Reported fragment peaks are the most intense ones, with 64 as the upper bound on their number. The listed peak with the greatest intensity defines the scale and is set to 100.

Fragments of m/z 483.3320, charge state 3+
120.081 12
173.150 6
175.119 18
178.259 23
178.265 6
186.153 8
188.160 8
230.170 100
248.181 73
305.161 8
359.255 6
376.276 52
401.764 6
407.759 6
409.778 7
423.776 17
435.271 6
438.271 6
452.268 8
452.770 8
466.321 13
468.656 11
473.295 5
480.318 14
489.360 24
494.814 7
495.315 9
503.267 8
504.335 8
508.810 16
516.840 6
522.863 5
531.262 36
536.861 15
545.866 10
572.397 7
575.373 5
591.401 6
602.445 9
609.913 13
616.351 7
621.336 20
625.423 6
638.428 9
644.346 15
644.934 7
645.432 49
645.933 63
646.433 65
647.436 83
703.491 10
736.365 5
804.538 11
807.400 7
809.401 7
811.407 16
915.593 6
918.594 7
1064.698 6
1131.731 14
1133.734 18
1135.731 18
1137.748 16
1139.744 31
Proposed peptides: {"(tmt)-GK(tmt)TTLLK(tmt)": "more likely than not", "(tmt)-GK(tmt)TTILK(tmt)": "less likely"}
Mass alone cannot separate the I and L versions.
Annotated peaks, assuming the first: 376.276 y1; 489.360 y2; 602.445 y3; 703.491 y4; 804.538 y5; 423.776 b4++; 480.318 b5++; 536.861 b6++; 572.397 y6-H2O++; 230.170 tag ion

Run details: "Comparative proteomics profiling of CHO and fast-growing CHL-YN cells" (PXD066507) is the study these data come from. The specimen is from Cricetulus griseus. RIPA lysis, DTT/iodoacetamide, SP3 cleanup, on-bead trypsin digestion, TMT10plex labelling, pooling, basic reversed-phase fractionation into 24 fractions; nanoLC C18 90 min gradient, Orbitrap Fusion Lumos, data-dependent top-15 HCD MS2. Sample conditions: tmt channels: CHO-K1-IgG cells, CHL-YN-IgG cells, lung tissue (triplicates); fraction: 23. enzyme=trypsin. Instrument: Orbitrap Fusion Lumos (fragmentation by HCD).